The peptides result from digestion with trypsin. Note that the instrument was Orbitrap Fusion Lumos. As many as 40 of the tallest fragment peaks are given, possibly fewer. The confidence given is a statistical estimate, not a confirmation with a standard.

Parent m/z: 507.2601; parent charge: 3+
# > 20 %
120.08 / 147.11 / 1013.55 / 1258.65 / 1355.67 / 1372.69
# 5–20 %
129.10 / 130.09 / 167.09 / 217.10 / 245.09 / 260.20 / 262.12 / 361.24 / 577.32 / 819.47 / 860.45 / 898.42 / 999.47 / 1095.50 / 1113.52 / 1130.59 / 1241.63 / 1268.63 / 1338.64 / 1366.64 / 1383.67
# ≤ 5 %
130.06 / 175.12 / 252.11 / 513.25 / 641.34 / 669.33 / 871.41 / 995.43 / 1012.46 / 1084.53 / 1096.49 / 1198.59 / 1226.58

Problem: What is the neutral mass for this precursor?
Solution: It comes to 1518.758 Da, via (m/z − 1.00728) × 3.

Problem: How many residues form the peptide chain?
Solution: It has 12 residues.

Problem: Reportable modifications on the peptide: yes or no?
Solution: None.

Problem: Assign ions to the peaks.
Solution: 147.11 = y1 +K, 260.20 = y2 +I, 361.24 = y3 +T, 577.32 = y5 +SE, 860.45 = y7 +PW, 1130.59 = y9 +NR, 1258.65 = y10 +Q, 1372.69 = y11 +N, 262.12 = b2 +FN, 129.10 = y1-H2O, 130.09 = y1-NH3, 1241.63 = y10-NH3, 245.09 = b2-NH3, 513.25 = int. NQNR, 120.08 = imm F

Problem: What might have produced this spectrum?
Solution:
* FNQNRPWSETIK (prob. 99%)

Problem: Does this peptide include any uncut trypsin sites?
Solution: No missed sites.